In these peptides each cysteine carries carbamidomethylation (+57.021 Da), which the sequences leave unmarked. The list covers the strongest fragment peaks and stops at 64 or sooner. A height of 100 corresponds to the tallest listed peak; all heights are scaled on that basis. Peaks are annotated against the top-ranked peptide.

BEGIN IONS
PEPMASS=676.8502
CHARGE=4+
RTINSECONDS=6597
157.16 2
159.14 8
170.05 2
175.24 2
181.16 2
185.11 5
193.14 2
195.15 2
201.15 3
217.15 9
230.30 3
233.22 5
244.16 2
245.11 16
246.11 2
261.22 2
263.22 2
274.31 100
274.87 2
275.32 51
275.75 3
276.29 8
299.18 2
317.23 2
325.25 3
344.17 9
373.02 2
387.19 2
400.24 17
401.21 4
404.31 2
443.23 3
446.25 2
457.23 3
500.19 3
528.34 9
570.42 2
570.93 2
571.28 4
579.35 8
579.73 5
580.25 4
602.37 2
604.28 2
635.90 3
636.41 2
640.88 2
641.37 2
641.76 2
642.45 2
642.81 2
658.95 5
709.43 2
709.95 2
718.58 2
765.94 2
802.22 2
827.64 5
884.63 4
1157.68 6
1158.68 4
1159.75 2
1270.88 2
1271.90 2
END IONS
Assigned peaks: 175.24 = y1 | 400.24 = y4 | 528.34 = y5 | 641.37 = y6 | 827.64 = y7 | 884.63 = y8 | 1157.68 = y11 | 579.35 = y11++ | 635.90 = y12++ | 245.11 = b2 | 344.17 = b3 | 457.23 = b4 | 604.28 = b5 | 157.16 = y1-H2O | 217.15 = a2 | 159.14 = Imm-W | 401.21 = y4 isotope | 1158.68 = y11 isotope
Proposed sequence: DEVLFPSWEALFLGSEGWLKPGAR (confidence 99%)
Modifications: none; Elemental formula: C128H186N30O35; Precursor mass error: +0.7 ppm; Share of listed intensity explained: 30%; Backbone bonds with an ion: 12 of 23

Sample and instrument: Digest: trypsin. Dissociation method: HCD. Low-resolution MS/MS; allow 0.5 m/z on fragment masses.